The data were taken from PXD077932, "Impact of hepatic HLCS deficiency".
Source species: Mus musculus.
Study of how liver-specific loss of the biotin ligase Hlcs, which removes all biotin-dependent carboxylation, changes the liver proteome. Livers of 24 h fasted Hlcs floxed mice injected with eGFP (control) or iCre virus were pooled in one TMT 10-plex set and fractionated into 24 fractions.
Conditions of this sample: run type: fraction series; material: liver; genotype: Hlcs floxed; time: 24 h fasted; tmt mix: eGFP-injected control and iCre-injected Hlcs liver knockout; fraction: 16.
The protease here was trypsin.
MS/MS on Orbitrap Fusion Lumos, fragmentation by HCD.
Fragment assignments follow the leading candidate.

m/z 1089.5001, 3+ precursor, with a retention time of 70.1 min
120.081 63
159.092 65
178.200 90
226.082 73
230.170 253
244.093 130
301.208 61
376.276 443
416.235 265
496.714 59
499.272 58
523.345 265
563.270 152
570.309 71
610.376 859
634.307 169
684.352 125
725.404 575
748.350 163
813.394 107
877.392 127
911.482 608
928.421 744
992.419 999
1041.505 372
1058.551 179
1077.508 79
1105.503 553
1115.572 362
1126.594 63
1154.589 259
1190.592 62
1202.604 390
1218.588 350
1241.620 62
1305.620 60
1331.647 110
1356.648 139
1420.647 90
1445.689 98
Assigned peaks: 120.08 imm F, 159.09 imm W, 226.08 internal NE-H2O, 230.17 tag ion, 244.09 internal NE, 301.21 b1, 376.28 y1, 416.24 b2, 499.27 b3-CH4SO, 523.35 y2, 563.27 b3, 570.31 b4-CH4SO, 610.38 y3, 634.31 b4, 684.35 b5-CH4SO, 725.40 y4, 748.35 b5, 813.39 b6-CH4SO, 877.39 b6, 911.48 y5, 928.42 b7-CH4SO, 992.42 b7, 1041.51 b8-CH4SO, 1058.55 y6, 1077.51 a8, 1105.50 b8, 1115.57 y7, 1154.59 b9-CH4SO, 1190.59 a9, 1202.60 y8, 1218.59 b9, 1241.62 b10-CH4SO, 1305.62 b10, 1331.65 y9, 1356.65 b11-CH4SO, 1420.65 b11, 1445.69 y10
Peptide call: (+229.16)-ADM(+15.99)ANEDLLSDGTNENESGFWDSFK(+229.16)
Conf.: 99%
Modified residues: a TMT 6/10/11-plex tag on the N-terminus, oxidation on M3 and a TMT 6/10/11-plex tag on K25
Formula: C134[13C]8H210N32[15N]2O52S
Calculated mass: 3265.4763 Da
Intensity explained: 98%
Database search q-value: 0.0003
Protein match: UDP-glucose:glycoprotein glucosyltransferase 1 (Uggt1, Q6P5E4)
Taxon: Mus musculus
Precursor neutral mass: 3265.478 Da